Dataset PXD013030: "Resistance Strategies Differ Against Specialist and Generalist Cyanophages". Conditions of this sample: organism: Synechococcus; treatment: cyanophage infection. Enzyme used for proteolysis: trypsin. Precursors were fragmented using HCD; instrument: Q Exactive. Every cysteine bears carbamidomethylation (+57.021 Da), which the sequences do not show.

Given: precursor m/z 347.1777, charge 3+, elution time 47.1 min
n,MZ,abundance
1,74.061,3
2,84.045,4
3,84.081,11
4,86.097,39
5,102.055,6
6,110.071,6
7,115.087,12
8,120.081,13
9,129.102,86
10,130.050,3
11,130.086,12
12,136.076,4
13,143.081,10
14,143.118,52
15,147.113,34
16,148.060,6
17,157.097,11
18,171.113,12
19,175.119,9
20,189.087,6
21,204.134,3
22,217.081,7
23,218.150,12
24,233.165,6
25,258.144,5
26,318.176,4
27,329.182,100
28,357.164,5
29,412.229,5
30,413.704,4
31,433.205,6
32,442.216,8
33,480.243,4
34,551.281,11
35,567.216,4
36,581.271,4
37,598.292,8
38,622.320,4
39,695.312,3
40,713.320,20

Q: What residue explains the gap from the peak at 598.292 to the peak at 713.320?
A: gap=115.028; residue=aspartate (D); residue mass=115.027

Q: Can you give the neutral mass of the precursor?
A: First m/z − 1.00728, then × 3: 1038.511 Da.

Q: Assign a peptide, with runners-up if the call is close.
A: GVGLDGEHQK
Chance of being right: 0.99

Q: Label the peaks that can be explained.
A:
129.10: a2
143.12: internal GL-CO
86.10: Imm-L/I
147.11: y1
713.32: y6
171.11: internal GL
130.09: y1-NH3
84.08: Imm-K-NH3
157.10: b2
598.29: y5
442.22: y8++
110.07: Imm-H
102.06: Imm-E
258.14: y2-NH3
412.23: y3
357.16: y6++
581.27: y5-NH3
84.05: Imm-E-H2O
413.70: y7++
74.06: y1++
695.31: y6-H2O

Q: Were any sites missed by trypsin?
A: Zero.

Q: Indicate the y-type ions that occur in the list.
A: y1, y3, y5, y6, y7 and y8.